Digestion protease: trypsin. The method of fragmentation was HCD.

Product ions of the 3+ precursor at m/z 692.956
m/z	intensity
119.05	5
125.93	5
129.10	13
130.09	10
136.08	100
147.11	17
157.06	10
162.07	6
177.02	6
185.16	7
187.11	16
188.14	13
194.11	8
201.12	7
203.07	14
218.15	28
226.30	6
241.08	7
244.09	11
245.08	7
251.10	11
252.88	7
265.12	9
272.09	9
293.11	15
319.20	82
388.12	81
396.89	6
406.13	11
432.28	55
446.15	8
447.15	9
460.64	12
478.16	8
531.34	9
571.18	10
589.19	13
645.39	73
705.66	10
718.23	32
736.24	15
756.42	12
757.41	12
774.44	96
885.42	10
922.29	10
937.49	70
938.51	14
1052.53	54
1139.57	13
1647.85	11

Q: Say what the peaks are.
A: imm Y at 136.08 | y7 at 774.44 | y3 at 319.20 | b3-H2O at 388.12 | y6 at 645.39 | y8 at 937.49 | y4 at 432.28 | y9 at 1052.53 | b6-H2O at 718.23 | y2 at 218.15 | y1 at 147.11 | internal YE at 293.11 | b6 at 736.24 | internal DS at 203.07 | y10 at 1139.57 | y1-H2O at 129.10 | b5-H2O at 589.19 | y7-H2O at 756.42 | y7-NH3 at 757.41 | b3 at 406.13 | internal NE at 244.09 | y1-NH3 at 130.09 | y5 at 531.34 | internal YE-CO at 265.12 | internal EM[+15.9949]SN at 478.16 | internal SNED at 446.15 | y2-NH3 at 201.12 | b2-H2O at 241.08 | internal ED at 245.08

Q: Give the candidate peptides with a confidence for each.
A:
1) EEM[+15.9949]SNEDSSDYENVLTAK, 99%

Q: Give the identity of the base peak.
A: m/z 136.08 is identified as imm Y, representing the immonium ion of tyrosine.